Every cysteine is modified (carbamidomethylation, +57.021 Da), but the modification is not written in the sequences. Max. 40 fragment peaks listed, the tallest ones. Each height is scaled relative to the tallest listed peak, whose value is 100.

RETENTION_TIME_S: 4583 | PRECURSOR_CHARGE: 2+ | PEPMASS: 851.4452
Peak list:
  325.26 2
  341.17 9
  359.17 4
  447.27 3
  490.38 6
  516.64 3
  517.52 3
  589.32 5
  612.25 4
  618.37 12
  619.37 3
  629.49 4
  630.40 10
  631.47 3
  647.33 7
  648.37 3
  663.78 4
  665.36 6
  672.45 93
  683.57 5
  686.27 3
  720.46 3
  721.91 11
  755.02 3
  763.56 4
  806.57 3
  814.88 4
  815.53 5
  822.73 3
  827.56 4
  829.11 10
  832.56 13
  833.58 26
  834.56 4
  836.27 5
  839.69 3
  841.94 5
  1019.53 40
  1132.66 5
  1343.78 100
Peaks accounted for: 490.38 y4+; 589.32 y5+; 720.46 y6+; 1019.53 y9+; 1132.66 y10+; 1343.78 y12+; 672.45 y12++; 721.91 y13++; 359.17 b4+; 683.57 b7+; 341.17 b4-H2O+; 665.36 b7-H2O+
Best hit: ASTVPNLPTTMVTNQK (almost certain, 99%)
Mods: none; Precursor mass error: -0.5 ppm; Explained intensity: 65%; Bonds covered: 7 of 15; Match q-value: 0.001; Source protein: ISWI chromatin-remodeling complex ATPase ISW2 (ISW2, Q08773); Species: Saccharomyces cerevisiae; Neutral mass: 1700.876 Da; Stretches of unproven order: A1-T3, P5-N6, P8-T10, T13-K16

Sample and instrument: Origin (species): Saccharomyces cerevisiae. Sample details: material: daughter cells; treatment: alpha-factor synchronization; time: one cell cycle after G1 release; fraction: fraction 23. Proteolytic enzyme: trypsin. Spectrometer: LTQ Orbitrap. Fragment m/z values are accurate only to about 0.5.